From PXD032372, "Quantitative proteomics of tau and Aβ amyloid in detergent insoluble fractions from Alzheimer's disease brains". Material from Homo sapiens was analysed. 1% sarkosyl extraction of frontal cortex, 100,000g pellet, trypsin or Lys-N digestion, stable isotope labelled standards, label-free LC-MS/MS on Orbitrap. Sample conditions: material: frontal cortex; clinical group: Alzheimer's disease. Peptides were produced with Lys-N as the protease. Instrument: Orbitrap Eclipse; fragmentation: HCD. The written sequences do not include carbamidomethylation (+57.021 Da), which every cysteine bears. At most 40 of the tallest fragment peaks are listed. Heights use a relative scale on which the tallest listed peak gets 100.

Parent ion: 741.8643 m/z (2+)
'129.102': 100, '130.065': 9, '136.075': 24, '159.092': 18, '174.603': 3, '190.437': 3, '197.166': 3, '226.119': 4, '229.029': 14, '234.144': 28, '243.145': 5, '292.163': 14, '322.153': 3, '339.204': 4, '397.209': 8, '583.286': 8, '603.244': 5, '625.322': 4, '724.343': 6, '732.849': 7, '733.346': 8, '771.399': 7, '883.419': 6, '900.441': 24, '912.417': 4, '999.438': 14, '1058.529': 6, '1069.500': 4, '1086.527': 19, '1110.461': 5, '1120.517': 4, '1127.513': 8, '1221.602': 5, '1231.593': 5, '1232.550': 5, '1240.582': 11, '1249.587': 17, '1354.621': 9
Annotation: 234.144 [y2]; 136.075 [immonium Y]; 900.441 [b8]; 1086.527 [b9]; 159.092 [immonium W]; 1249.587 [b10]; 999.438 [y8]; 292.163 [internal YK]; 1240.582 [y10]; 1354.621 [y11]; 583.286 [y4]; 397.209 [y3]; 733.346 [prec-NH3++]; 1127.513 [y9]; 732.849 [prec-H2O++]; 771.399 [b7]; 883.419 [b8-NH3]; 1058.529 [a9]; 243.145 [b2]; 1232.550 [b10-NH3]; 1110.461 [y9-NH3]; 1231.593 [b10-H2O]; 1069.500 [b9-NH3]; 912.417 [y7]; 625.322 [b6-NH3]; 226.119 [b2-NH3]; 339.204 [b3-NH3]
Peptide call: KNLQSAEEWYKS (99%)
Elemental formula: C66H99N17O22
Theoretical neutral mass: 1481.7151 Da
Share of listed intensity explained: 64%
Bonds covered: 9 of 11
Taxon: Homo sapiens
Observed mass: 1481.714 Da
Residues whose order the peaks leave open: A6-E7, K11-S12